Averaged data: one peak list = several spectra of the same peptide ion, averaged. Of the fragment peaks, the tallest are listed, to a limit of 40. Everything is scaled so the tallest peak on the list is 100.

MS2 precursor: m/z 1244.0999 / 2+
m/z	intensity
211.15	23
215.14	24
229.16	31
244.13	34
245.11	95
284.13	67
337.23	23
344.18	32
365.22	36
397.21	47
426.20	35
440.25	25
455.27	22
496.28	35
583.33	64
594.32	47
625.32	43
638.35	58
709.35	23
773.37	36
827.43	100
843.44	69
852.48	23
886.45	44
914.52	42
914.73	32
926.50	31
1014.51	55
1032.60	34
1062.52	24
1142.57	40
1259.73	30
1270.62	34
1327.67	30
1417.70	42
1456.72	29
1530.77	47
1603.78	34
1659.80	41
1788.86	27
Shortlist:
* KTDLDAELQQQFLEEFEAGLY (90%)
Explained intensity: 26% | Source protein: Biosynthetic arginine decarboxylase (speA, P21170) | Residues: 630-650 | Organism: Escherichia coli
Fragment assignments:
440.25 b(4)-H2O
709.35 b(12)++
773.37 b(7)
886.45 b(8)
1014.51 b(9)
1142.57 b(10)
1270.62 b(11)
1417.70 b(12)
1530.77 b(13)
1659.80 b(14)
1788.86 b(15)

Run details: Sampled organism(s): Escherichia coli. Fragmentation: HCD.